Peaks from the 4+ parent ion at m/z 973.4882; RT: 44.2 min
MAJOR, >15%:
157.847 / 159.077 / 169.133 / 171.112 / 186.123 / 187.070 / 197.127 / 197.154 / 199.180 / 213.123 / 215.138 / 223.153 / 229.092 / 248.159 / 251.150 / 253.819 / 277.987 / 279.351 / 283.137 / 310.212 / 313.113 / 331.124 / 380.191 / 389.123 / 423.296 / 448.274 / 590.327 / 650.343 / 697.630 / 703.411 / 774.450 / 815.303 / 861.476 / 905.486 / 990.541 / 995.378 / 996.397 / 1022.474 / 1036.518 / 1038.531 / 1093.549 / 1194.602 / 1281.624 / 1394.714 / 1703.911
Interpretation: IGSGEC[Carbamidomethyl]NNYPLLEHIASFGKPVILSTGMNTIESITK (90%)
Molecular formula: C171H276N44O55S2 | Monoisotopic mass: 3889.9594 Da | Bond coverage: 11 of 35 | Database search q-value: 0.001 | From protein: N-acetylneuraminate synthase (Fjoh_0305, A5FN74) | Organism: Flavobacterium johnsoniae | Order taken from the database: I1-G2, S3-Y9, P10-K20, P21-I23, N29-E32, S33-I34, T35-K36
Identified fragments: 171.11 [b2], 248.16 [y2], 310.21 [internal PVI], 331.12 [internal GSGE], 380.19 [internal LEH], 389.12 [internal C[Carbamidomethyl]NN], 423.30 [internal PVIL], 448.27 [y4], 590.33 [internal PLLEH], 703.41 [internal PLLEHI], 815.30 [b8-17], 905.49 [y8], 995.38 [b9], 1036.52 [y9], 1093.55 [y10], 1194.60 [y11], 1281.62 [y12], 1394.71 [y13], 1703.91 [y16]

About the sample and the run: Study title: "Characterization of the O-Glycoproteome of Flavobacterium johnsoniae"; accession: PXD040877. The sample under study is from Flavobacterium johnsoniae UW101. The study characterises the O-glycoproteome of the gliding Bacteroidota bacterium Flavobacterium johnsoniae, identifying glycosylation sites and the major glycan structure. Cells were fractionated into membrane (cell envelope), soluble and culture fluid fractions. Each fraction was separated by SDS-PAGE into 12 bands and analysed. Experimental condition: strain: UW101; material: soluble fraction; extract: SDS-PAGE gel bands, trypsin digest. The protease used was trypsin. Measured on Orbitrap Fusion Lumos.